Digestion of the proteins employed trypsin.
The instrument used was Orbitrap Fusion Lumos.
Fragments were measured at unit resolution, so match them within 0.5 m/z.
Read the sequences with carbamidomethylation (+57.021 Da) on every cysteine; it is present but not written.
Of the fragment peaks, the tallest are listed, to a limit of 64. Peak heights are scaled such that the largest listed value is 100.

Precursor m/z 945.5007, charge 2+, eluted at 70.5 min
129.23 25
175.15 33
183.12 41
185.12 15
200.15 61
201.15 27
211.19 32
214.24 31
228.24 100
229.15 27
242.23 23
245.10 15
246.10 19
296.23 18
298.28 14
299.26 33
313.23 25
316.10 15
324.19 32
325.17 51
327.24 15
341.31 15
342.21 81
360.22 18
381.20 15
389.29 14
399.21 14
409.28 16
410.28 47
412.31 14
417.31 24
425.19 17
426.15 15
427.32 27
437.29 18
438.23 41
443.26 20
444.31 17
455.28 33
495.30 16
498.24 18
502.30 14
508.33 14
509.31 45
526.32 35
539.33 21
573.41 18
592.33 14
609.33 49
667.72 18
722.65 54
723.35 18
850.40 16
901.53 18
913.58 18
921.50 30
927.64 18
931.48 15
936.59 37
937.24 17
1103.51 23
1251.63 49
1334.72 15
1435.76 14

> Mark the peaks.
ion	m/z
y3	381.20
y4	495.30
y5	609.33
y7	850.40
y8	921.50
y12	1251.63
y14	1435.76
b2	228.24
b3	342.21
b4	455.28
b5	526.32
y5-NH3	592.33
b2-NH3	211.19
b3-H2O	324.19
b3-NH3	325.17
b4-H2O	437.29
b4-NH3	438.23
b5-H2O	508.33
b5-NH3	509.31
a2	200.15
a4	427.32
a5	498.24
precursor-H2O²⁺	936.59

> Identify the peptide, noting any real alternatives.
{"QVNIAIGSSVAQINNYAK": "probable, 90%"}

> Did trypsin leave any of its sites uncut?
There are none.